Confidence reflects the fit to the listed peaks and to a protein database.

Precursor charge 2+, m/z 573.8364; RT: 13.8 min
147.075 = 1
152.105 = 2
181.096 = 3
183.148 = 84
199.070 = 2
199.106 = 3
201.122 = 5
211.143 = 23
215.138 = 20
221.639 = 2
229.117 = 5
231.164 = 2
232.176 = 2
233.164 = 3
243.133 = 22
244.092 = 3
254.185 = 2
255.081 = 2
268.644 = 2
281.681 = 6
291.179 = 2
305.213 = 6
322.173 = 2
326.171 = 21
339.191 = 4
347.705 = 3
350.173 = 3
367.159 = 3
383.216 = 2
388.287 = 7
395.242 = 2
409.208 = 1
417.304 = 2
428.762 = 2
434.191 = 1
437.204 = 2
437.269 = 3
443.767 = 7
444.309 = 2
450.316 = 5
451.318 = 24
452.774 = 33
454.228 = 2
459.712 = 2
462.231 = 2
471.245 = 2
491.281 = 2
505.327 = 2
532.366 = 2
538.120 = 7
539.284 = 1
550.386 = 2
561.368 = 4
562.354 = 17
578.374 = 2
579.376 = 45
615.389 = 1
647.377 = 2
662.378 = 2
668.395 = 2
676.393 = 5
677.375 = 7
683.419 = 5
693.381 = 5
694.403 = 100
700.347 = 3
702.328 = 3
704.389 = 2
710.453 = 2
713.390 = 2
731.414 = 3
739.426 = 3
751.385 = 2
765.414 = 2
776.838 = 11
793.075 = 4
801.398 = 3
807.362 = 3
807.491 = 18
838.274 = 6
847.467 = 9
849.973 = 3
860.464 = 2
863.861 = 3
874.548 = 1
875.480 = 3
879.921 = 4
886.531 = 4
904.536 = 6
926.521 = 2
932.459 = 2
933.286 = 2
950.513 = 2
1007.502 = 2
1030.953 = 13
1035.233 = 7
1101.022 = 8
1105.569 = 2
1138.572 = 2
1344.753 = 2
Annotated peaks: y1 +K(+304.21) (451.318), y2 +Q (579.376), y4 +EV (807.491), y5 +P (904.536), y5 2+ (452.774), b2 +(+42.01)-SL (243.133), y2-H2O (561.368), y2-NH3 (562.354), y4-H2O 2+ (395.242), y5-H2O (886.531), y5-H2O 2+ (443.767), b3-H2O (322.173), a2 (215.138), int. PEV (326.171), int. PEVQ (454.228), intact tag (305.213)
Peptide call: (+42.01)-SLPEVQK(+304.21) (confidence 95%)
Chemical formula: C45[13C]7H88N10[15N]2O16
Calculated mass: 1145.6617 Da
Share of listed intensity explained: 34%
Bond coverage: 4 of 6
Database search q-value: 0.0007
Protein: Spermatogenesis-associated serine-rich protein 1 (SPATS1, Q496A3)
Taxon: Homo sapiens
Measured neutral mass: 1145.658 Da

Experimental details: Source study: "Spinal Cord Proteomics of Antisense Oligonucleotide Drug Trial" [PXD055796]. organism=Homo sapiens. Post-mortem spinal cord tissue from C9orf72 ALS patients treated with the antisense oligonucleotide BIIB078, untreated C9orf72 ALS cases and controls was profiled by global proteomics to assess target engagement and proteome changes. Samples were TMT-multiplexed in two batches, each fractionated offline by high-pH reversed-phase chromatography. Recorded for this sample: run type: fraction series; material: spinal cord tissue; extract: high-pH reversed-phase peptide fraction; fraction: 60. The digestion used trypsin. The mass spectrometer used was Orbitrap Astral, with HCD as the fragmentation method.